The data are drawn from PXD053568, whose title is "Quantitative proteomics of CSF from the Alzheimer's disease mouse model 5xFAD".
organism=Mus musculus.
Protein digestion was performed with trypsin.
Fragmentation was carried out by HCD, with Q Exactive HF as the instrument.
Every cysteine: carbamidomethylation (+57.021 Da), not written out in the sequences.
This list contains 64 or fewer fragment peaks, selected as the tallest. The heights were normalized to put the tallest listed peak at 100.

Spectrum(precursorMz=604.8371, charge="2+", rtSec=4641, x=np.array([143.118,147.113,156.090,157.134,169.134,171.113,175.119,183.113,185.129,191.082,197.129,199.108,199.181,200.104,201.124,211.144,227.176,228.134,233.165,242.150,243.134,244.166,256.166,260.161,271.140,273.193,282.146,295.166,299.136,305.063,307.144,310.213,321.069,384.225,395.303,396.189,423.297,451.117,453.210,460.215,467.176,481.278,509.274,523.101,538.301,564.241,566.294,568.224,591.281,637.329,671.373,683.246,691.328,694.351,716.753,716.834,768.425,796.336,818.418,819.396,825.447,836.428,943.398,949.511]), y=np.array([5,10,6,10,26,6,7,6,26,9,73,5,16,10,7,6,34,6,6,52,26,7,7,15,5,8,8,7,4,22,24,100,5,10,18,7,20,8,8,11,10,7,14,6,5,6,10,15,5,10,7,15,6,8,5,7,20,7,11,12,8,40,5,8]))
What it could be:
1) LAAQGPPSGGLQL: confident, 99%
Mass error: +2.9 ppm
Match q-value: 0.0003
Taxon: Mus musculus
Neutral mass: 1207.660 Da
Specificity: one end was not made by the enzyme
Peak annotations: [(157.134, "a2"), (185.129, "b2"), (228.134, "internal-GGL"), (242.150, "y2-H2O"), (243.134, "y2-NH3"), (256.166, "b3"), (260.161, "y2"), (271.140, "internal-AAQ"), (282.146, "internal-PPS"), (299.136, "internal-PSGG"), (384.225, "b4"), (396.189, "internal-PPSGG"), (509.274, "internal-PPSGGL"), (538.301, "b6"), (671.373, "y7"), (768.425, "y8"), (818.418, "b10-H2O"), (819.396, "b10-NH3"), (825.447, "y9"), (836.428, "b10"), (949.511, "b11")]